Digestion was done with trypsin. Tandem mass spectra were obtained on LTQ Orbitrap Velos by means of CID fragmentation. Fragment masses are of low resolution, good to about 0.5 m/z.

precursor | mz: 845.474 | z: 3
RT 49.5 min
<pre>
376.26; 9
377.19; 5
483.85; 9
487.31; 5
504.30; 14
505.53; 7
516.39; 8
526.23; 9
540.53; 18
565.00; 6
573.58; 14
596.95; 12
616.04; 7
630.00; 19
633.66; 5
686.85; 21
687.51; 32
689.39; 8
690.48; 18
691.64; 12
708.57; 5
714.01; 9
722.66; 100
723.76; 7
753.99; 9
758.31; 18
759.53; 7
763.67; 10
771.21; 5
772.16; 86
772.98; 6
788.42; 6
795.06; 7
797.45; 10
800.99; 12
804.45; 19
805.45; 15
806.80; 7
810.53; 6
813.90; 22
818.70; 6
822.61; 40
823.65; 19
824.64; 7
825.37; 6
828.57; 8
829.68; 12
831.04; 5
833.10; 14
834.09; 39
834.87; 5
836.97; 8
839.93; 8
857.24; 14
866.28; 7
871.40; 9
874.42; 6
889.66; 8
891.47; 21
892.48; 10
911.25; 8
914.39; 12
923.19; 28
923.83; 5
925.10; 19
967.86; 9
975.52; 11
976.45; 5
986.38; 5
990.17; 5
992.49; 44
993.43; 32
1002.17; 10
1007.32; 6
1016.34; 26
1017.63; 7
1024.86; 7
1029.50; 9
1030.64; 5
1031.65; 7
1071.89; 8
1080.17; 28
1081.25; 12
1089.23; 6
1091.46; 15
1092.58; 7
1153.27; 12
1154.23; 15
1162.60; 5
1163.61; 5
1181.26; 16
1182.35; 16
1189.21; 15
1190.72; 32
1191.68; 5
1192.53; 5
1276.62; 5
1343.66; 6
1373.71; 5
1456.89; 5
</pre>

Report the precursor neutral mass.
Using (m/z − 1.00728) × 3, the mass is 2533.400 Da.

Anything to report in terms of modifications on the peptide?
Yes, it is modified: a TMT 6/10/11-plex tag on the N-terminus, a TMT 6/10/11-plex tag on K2 and a TMT 6/10/11-plex tag on K15.

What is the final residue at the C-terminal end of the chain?
Lysine, symbol K.

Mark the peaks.
376.26 [y1 +K(tmt)] | 504.30 [y2 +Q] | 690.48 [y3 +W] | 804.45 [y4 +N] | 891.47 [y5 +S] | 992.49 [y6 +T] | 1091.46 [y7 +V] | 1162.60 [y8 +A] | 1276.62 [y9 +N] | 1031.65 [b4] | 516.39 [b4++] | 722.66 [b8++] | 772.16 [b9++ +V] | 822.61 [b10++ +T] | 923.19 [b12++ +SN] | 1016.34 [b13++ +W] | 487.31 [y2-NH3] | 975.52 [y6-NH3] | 573.58 [b5++ or y8-NH3++] | 630.00 [b6++ or y9-H2O++] | 892.48 [y5 isotope] | 976.45 [y6-NH3 isotope] | 993.43 [y6 isotope] | 1092.58 [y7 isotope] | 1163.61 [y8 isotope]

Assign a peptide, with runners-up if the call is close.
  (tmt)-EK(tmt)WENLNAVTSNWQK(tmt) (prob. 99%)

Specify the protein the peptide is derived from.
Utrophin (Utrn, E9Q6R7), residues 2668 to 2682.